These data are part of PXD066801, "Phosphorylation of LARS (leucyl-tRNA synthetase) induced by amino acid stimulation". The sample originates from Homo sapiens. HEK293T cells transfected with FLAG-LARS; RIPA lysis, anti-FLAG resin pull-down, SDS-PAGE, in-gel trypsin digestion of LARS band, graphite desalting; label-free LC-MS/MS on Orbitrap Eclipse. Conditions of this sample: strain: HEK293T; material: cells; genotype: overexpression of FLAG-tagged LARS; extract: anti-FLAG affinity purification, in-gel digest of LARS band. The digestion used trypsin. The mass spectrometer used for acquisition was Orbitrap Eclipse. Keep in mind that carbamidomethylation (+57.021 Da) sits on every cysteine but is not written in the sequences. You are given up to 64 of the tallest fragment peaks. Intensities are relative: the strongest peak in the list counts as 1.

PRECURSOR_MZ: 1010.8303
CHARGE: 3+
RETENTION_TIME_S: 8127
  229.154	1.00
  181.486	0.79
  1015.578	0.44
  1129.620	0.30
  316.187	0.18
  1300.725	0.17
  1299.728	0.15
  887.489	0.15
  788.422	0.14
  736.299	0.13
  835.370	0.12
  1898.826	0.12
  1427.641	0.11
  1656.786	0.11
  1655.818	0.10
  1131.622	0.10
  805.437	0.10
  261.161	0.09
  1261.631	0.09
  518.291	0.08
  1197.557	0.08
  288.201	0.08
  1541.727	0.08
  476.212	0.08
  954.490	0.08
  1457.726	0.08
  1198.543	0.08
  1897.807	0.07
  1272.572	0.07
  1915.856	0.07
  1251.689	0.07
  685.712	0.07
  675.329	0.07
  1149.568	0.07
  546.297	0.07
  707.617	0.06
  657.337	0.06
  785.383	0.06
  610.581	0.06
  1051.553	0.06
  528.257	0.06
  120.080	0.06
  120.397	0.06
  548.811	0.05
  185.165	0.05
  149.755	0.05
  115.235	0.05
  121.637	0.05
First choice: LVGEFLEVTCINPTFICDHPQIMSPL (prob. 90%)
Mods: only the fixed ones
Theoretical neutral mass: 3029.4701 Da
Source protein: Lysine--tRNA ligase (KARS1, Q15046)
Protein positions: 447-472
Observed mass: 3029.469 Da
Specificity: one end was not made by the enzyme
Peak identities: imm(F) at 120.08, a2 at 185.17, y2 at 229.15, y3 at 316.19, b5 at 546.30, b7 at 788.42, b8 at 887.49, y10 at 1197.56, b11 at 1261.63, y13-17 at 1541.73, y14 at 1655.82